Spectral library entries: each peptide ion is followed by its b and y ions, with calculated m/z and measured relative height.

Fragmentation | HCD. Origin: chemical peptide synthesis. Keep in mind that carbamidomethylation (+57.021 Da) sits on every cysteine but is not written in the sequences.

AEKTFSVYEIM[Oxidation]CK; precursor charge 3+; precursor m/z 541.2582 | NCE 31
m/z 147.113, Int. 0.15 y1+
m/z 201.087, Int. 0.12 b2+
m/z 284.135, Int. 0.06 y4++
m/z 307.143, Int. 0.43 y2+
m/z 329.182, Int. 0.05 b3+
m/z 332.669, Int. 0.04 b6++
m/z 382.203, Int. 0.03 b7++
m/z 430.188, Int. 0.29 y6++
m/z 454.179, Int. 0.56 y3+
m/z 463.735, Int. 0.02 b8++
m/z 567.263, Int. 1.00 y4+
m/z 577.298, Int. 0.07 b5+
m/z 658.316, Int. 0.02 b11++
m/z 664.330, Int. 0.50 b6+
m/z 696.305, Int. 0.88 y5+
m/z 711.344, Int. 0.08 y11++
m/z 763.398, Int. 0.51 b7+
m/z 775.865, Int. 0.02 y12++
m/z 859.369, Int. 0.71 y6+
m/z 926.462, Int. 0.06 b8+
m/z 958.437, Int. 0.03 y7+
m/z 1055.504, Int. 0.04 b9+

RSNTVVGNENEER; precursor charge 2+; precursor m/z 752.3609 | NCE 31
m/z 175.119, Int. 0.79 y1+
m/z 304.162, Int. 1.00 y2+
m/z 358.183, Int. 0.08 b3+
m/z 547.247, Int. 0.38 y4+
m/z 558.299, Int. 0.21 b5+
m/z 657.368, Int. 0.38 b6+
m/z 828.432, Int. 0.12 b8+
m/z 847.354, Int. 0.19 y7+
m/z 946.422, Int. 0.21 y8+
m/z 957.475, Int. 0.26 b9+
m/z 1071.518, Int. 0.15 b10+
m/z 1146.539, Int. 0.08 y10+
m/z 1200.560, Int. 0.74 b11+
m/z 1329.603, Int. 0.55 b12+
m/z 1347.614, Int. 0.47 y12+

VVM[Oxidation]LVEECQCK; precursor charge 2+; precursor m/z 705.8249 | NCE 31
m/z 147.113, Int. 0.08 y1+
m/z 199.144, Int. 0.42 b2+
m/z 307.143, Int. 0.27 y2+
m/z 346.180, Int. 1.00 b3+
m/z 435.202, Int. 0.09 y3+
m/z 459.264, Int. 0.30 b4+
m/z 558.332, Int. 0.06 b5+
m/z 595.233, Int. 0.34 y4+
m/z 606.757, Int. 0.08 y9++
m/z 724.275, Int. 0.37 y5+
m/z 853.318, Int. 0.98 y6+
m/z 952.386, Int. 0.80 y7+
m/z 1065.470, Int. 0.51 y8+
m/z 1212.506, Int. 0.21 y9+

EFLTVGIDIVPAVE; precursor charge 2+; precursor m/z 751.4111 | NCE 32
m/z 148.060, Int. 0.18 y1+
m/z 247.129, Int. 0.38 y2+
m/z 277.118, Int. 0.12 b2+
m/z 318.166, Int. 0.03 y3+
m/z 390.202, Int. 0.05 b3+
m/z 415.219, Int. 1.00 y4+
m/z 491.250, Int. 0.06 b4+
m/z 514.287, Int. 0.06 y5+
m/z 590.318, Int. 0.06 b5+
m/z 647.340, Int. 0.06 b6+
m/z 760.424, Int. 0.05 b7+
m/z 875.451, Int. 0.15 b8+
m/z 988.535, Int. 0.06 b9+
m/z 1087.603, Int. 0.03 b10+
m/z 1255.693, Int. 0.01 b12+

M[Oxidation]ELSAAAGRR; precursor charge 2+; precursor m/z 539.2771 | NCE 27
m/z 175.119, Int. 0.40 y1+
m/z 277.085, Int. 0.35 b2+
m/z 388.242, Int. 0.06 y3+
m/z 390.169, Int. 0.34 b3+
m/z 401.238, Int. 1.00 y8++
m/z 459.279, Int. 0.11 y4+
m/z 477.201, Int. 0.07 b4+
m/z 548.238, Int. 0.04 b5+
m/z 601.353, Int. 0.14 y6+
m/z 688.385, Int. 0.27 y7+
m/z 801.469, Int. 0.14 y8+
m/z 903.435, Int. 0.19 b9+

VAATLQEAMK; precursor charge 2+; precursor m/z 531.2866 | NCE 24
m/z 147.113, Int. 0.24 y1+
m/z 171.113, Int. 1.00 b2+
m/z 242.150, Int. 0.35 b3+
m/z 278.153, Int. 0.06 y2+
m/z 343.198, Int. 0.15 b4+
m/z 349.190, Int. 0.05 y3+
m/z 410.715, Int. 0.06 y7++
m/z 446.234, Int. 0.32 y8++
m/z 456.282, Int. 0.04 b5+
m/z 478.233, Int. 0.11 y4+
m/z 481.752, Int. 0.16 y9++
m/z 606.292, Int. 0.29 y5+
m/z 719.376, Int. 0.34 y6+
m/z 820.423, Int. 0.40 y7+
m/z 891.460, Int. 0.98 y8+
m/z 962.498, Int. 0.27 y9+

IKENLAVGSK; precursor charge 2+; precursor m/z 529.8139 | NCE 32
m/z 147.113, Int. 0.06 y1+
m/z 234.145, Int. 0.04 y2+
m/z 242.186, Int. 0.15 b2+
m/z 291.166, Int. 0.19 y3+
m/z 371.229, Int. 0.08 b3+
m/z 390.235, Int. 0.12 y4+
m/z 461.272, Int. 0.13 y5+
m/z 473.272, Int. 0.98 y9++
m/z 485.272, Int. 0.02 b4+
m/z 574.356, Int. 0.07 y6+
m/z 598.356, Int. 0.02 b5+
m/z 669.393, Int. 0.02 b6+
m/z 688.399, Int. 0.22 y7+
m/z 768.461, Int. 0.03 b7+
m/z 817.441, Int. 1.00 y8+
m/z 825.483, Int. 0.01 b8+
m/z 912.515, Int. 0.01 b9+
m/z 945.536, Int. 0.13 y9+